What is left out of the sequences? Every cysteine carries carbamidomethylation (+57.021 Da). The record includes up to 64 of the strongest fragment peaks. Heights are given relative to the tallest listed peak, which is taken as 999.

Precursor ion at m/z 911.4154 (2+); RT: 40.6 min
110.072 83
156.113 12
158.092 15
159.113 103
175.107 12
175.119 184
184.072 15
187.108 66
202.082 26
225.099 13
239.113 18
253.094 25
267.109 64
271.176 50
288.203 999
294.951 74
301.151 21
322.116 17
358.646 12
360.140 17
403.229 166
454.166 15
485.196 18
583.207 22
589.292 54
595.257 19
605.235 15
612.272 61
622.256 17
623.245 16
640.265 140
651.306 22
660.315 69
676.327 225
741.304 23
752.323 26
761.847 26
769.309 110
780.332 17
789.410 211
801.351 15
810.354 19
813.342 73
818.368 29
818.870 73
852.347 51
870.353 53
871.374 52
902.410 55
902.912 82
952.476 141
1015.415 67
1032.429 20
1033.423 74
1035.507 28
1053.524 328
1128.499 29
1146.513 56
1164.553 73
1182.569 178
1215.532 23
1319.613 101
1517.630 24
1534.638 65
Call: SVNSDHETYLSADDLR, probability 99%
Mods: none
Calculated monoisotopic mass: 1820.8177 Da
Mass error: -0.8 ppm
Explained intensity: 88%
From protein: Serine/threonine-protein phosphatase 2A 55 kDa regulatory subunit B delta isoform (PPP2R2D, Q66LE6)
Residues: 190-205
Observed mass: 1820.816 Da
Explained peaks: 288.203 y2, 1053.524 y9, 676.327 y6, 789.410 y7, 175.119 y1, 1182.569 y10, 403.229 y3, 952.476 y8, 640.265 b6, 769.309 b7, 159.113 a2, 1319.613 y11, 110.072 imm(H), 902.912 precursor-NH3²⁺, 1033.423 b9, 1164.553 y10-H2O, 660.315 y11²⁺, 1015.415 b9-H2O, 187.108 b2, 1534.638 b14, 267.109 internal-HE, 612.272 a6, 1146.513 b10, 902.410 precursor-H2O²⁺, 589.292 y5, 870.353 b8, 852.347 b8-H2O, 271.176 y2-NH3, 1128.499 b10-H2O, 818.368 y14²⁺, 1035.507 y9-H2O, 202.082 internal-NS, 253.094 internal-DH, 1215.532 b11-H2O, 651.306 y11-H2O²⁺, 301.151 b3, 485.196 b5-H2O, 239.113 internal-HE-CO, 622.256 b6-H2O, 623.245 b6-NH3, 454.166 internal-NSDH, 158.092 y1-NH3, 184.072 internal-NS-H2O, 225.099 internal-DH-CO

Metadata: Origin (species): Homo sapiens. Fragmentation used: HCD.